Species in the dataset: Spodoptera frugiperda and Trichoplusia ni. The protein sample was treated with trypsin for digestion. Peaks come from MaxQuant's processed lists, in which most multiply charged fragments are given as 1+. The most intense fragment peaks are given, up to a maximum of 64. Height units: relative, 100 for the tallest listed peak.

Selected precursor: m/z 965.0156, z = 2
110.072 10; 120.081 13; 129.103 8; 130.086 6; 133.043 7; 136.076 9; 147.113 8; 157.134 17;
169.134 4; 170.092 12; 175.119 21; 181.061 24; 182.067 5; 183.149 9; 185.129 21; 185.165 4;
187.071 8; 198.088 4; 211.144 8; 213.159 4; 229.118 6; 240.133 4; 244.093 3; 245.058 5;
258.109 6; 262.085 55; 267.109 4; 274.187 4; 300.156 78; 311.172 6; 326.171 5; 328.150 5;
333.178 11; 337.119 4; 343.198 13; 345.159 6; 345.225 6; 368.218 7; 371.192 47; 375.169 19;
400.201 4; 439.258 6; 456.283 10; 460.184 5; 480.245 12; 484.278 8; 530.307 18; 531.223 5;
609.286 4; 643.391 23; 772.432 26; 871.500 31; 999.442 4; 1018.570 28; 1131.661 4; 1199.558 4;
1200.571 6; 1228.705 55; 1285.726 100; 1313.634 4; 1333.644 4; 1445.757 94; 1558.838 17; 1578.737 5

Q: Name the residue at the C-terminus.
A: Arginine (R).

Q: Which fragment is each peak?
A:
- imm. F, 120.081
- imm. C(cam), 133.043
- a2, 157.134
- y1, 175.119
- internal PL-CO, 183.149
- b2, 185.129
- internal N[Deamidated]A, 187.071
- internal PL, 211.144
- internal LN[Deamidated], 229.118
- y2, 274.187
- b3, 300.156
- a4, 343.198
- internal ALC[Carbamidomethyl], 345.159
- y3, 345.225
- b4, 371.192
- a5, 456.283
- internal N[Deamidated]ALC[Carbamidomethyl], 460.184
- b5, 484.278
- y5, 530.307
- y6, 643.391
- y7, 772.432
- y8, 871.500
- y9, 1018.570
- y10, 1131.661
- y11, 1228.705
- y12, 1285.726
- y13, 1445.757
- y14, 1558.838

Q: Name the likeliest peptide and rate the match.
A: {"ALN[Deamidated]ALC[Carbamidomethyl]GPLFVELGQAVR": "99%"}

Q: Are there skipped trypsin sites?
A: No missed sites.

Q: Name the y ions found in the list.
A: y1, y2, y3, y5, y6, y7, y8, y9, y10, y11, y12, y13 and y14.

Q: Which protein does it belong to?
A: Probable enoyl-CoA hydratase, mitochondrial (SFRICE_003762, A0A2H1VHS6, Spodoptera frugiperda), residues 58 to 75 (other genes whose proteins hold it: 2).

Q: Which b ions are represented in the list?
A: b2, b3, b4 and b5.